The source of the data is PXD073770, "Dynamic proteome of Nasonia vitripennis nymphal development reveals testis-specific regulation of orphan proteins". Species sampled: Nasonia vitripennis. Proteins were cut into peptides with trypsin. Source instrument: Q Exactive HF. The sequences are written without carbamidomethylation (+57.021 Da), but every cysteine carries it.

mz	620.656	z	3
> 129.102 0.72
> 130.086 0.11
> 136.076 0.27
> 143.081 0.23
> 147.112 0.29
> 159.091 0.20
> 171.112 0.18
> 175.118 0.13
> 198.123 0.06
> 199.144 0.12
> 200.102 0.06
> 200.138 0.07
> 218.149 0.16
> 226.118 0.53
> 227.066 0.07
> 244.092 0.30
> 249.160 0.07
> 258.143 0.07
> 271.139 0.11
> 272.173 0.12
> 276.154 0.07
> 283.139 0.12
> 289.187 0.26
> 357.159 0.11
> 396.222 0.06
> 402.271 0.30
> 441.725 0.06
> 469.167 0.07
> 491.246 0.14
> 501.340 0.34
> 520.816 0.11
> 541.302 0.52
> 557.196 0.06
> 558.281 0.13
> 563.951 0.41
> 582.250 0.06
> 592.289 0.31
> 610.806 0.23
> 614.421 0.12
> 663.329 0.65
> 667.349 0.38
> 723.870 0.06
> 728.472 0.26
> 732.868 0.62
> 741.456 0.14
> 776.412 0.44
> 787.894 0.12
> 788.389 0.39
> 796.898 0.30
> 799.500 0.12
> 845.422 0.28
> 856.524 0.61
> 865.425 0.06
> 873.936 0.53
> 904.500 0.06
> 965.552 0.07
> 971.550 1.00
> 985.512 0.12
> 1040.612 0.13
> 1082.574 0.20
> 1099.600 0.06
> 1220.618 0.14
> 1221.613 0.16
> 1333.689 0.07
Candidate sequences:
1. LGPQMLSNDKLATSQEK [99%]
Elemental formula: C78H134N22O28S | Theoretical neutral mass: 1858.9459 Da | Residues the ladder does not order: S7-D9, S14-Q15
Assignments:
129.10 → y_1-H2O
130.09 → y_1-NH3
147.11 → y_1
171.11 → b_2
258.14 → y_2-H2O
276.15 → y_2
283.14 → internal-GPQ
357.16 → internal-PQM
396.22 → b_4
491.25 → y_4
558.28 → y_10-H2O^2
563.95 → y_15^3
592.29 → y_5
610.81 → y_11^2
663.33 → y_6
667.35 → y_12^2
723.87 → y_13-H2O^2
732.87 → y_13^2
776.41 → y_7
787.89 → y_14-H2O^2
788.39 → y_14-NH3^2
796.90 → y_14^2
845.42 → y_15^2
865.43 → y_16-NH3^2
873.94 → y_16^2
904.50 → y_8
1220.62 → y_11
1221.61 → y_11 isotope
1333.69 → y_12
Likely also present: AAQDGANIVLAAK/2 at m/z 621.35, with b_2 143.08, y_2 218.15, b_3 271.14, y_3 289.19, y_4 402.27, y_5 501.34, y_6 614.42, y_8 799.50, y_9 856.52, y_10 971.55, y_11 1099.60